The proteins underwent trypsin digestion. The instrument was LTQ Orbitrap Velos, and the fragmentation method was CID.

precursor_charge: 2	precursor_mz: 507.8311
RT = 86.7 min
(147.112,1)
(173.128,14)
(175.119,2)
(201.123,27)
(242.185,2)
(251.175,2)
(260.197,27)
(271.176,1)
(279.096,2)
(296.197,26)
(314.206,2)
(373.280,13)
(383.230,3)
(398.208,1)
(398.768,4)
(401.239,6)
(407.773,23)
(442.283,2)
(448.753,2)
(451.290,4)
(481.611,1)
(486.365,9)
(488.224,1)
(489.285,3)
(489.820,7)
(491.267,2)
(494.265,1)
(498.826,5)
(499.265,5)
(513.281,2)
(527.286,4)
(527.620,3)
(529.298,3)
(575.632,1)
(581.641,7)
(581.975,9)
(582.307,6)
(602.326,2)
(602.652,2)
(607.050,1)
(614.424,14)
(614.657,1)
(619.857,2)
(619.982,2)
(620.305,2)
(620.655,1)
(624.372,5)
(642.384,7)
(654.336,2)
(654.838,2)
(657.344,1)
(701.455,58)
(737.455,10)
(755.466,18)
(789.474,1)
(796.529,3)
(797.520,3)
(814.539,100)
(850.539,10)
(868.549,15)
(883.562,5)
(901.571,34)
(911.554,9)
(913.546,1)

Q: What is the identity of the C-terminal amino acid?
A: Lysine, K.

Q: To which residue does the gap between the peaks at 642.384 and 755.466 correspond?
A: The step is 113.082; leucine or isoleucine (L/I) has residue mass 113.084 and matches it.

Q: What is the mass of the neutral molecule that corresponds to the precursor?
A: By the relation M = (m/z − 1.00728) × 2, M is 1013.648 Da.

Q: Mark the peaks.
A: y1 +K = 147.112, y2 +L = 260.197, y3 +L = 373.280, y4 +L = 486.365, y5 +Q = 614.424, y6 +S = 701.455, y7 +L = 814.539, y7^2+ = 407.773, y8 +S = 901.571, y8^2+ = 451.290, b2 +IS = 201.123, b3 +L = 314.206, b4 +S = 401.239, b5 +Q = 529.298, b6 +L = 642.384, b7 +L = 755.466, b8 +L = 868.549, y2-18 = 242.185, y7-18 = 796.529, y7-17 = 797.520, y7-18^2+ = 398.768, y8-18 = 883.562, y8-18^2+ = 442.283, b3-18 = 296.197, b4-18 = 383.230, b6-18 = 624.372, b7-18 = 737.455, b8-18 = 850.539, a2 = 173.128, p-18^2+ = 498.826

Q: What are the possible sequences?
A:
* ISLSQLLLK, near certain